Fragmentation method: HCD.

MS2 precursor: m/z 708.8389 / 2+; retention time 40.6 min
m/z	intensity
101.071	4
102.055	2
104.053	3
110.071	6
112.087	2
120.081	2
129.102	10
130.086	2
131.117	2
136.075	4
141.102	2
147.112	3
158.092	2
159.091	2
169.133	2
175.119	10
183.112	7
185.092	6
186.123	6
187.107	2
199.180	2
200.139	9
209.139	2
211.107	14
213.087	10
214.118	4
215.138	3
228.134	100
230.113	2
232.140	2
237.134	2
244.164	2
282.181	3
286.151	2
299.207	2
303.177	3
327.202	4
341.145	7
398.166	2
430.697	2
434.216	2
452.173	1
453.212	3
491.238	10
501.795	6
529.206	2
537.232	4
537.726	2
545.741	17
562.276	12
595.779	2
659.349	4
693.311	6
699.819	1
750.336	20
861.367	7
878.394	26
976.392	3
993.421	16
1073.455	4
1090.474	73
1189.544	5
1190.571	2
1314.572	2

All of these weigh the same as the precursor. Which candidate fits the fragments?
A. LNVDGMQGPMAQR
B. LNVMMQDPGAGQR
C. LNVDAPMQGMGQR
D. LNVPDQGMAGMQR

Candidate D.

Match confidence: almost certain, 99%
Peak annotations: 101.071 is imm Q, 104.053 is imm M, 112.087 is imm R-NH3, 158.092 is y1-NH3, 175.119 is y1, 185.092 is int PD-CO, 186.123 is int NV-CO, 200.139 is a2, 211.107 is b2-NH3, 213.087 is int PD, 214.118 is int NV, 228.134 is b2, 286.151 is y2-NH3, 299.207 is a3, 303.177 is y2, 327.202 is b3, 341.145 is int PDQ, 398.166 is int PDQG, 434.216 is y3, 491.238 is y4, 529.206 is int PDQGM, 537.232 is y10-NH3++, 545.741 is y10++, 562.276 is y5, 693.311 is y6, 750.336 is y7, 861.367 is y8-NH3, 878.394 is y8, 976.392 is y9-NH3, 993.421 is y9, 1073.455 is y10-NH3, 1090.474 is y10, 1189.544 is y11